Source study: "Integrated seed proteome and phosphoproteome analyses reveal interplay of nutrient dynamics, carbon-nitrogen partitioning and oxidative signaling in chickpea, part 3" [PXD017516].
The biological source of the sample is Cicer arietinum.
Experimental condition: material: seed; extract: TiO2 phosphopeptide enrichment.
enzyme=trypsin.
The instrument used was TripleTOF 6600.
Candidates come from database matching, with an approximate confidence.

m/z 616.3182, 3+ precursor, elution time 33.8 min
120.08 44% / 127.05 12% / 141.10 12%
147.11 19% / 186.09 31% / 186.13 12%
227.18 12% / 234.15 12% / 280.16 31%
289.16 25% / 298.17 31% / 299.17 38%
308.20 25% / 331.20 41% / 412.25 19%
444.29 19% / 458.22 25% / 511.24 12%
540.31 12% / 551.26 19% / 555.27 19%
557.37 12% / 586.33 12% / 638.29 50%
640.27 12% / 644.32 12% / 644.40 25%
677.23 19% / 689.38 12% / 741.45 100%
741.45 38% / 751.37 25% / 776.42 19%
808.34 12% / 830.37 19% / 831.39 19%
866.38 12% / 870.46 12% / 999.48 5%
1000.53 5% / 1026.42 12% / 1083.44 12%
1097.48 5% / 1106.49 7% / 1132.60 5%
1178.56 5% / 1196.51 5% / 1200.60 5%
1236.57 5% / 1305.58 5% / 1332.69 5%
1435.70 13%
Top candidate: ANLLSSEDFEPSLIPSK
ID confidence: very high
Competing matches: none close
Mods: none
Precursor mass error: -1.8 ppm
Backbone bonds with an ion: 13 of 16
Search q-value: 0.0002
Species: Cicer arietinum
Assignments:
mz,ion
741.45,y7
120.08,immonium F
331.20,y3
299.17,b3
186.09,b2
644.40,y6
147.11,y1
412.25,b4
444.29,y4
830.37,b8
1435.70,y13
234.15,y2
557.37,y5
586.33,b6
1106.49,b10
1000.53,y9-NH3
1132.60,y10